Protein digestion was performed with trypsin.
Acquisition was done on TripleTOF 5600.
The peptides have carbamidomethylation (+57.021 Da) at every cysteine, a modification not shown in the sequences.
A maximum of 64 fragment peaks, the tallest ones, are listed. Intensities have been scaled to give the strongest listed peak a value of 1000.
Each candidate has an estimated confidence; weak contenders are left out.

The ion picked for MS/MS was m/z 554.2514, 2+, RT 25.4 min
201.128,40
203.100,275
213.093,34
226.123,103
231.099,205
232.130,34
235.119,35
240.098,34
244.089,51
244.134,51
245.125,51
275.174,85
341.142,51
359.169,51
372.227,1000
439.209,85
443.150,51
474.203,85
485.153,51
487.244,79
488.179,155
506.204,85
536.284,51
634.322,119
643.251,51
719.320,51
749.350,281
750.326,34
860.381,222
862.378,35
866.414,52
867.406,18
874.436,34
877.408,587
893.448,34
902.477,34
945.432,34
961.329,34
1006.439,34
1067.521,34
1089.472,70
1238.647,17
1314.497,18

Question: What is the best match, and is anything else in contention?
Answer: TEQDFDPGAK - 99%

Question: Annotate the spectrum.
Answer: 203.10 is a2, 231.10 is b2, 244.13 is y5^2, 275.17 is y3, 372.23 is y4, 439.21 is y8^2, 634.32 is y6, 749.35 is y7, 860.38 is y8-NH3, 877.41 is y8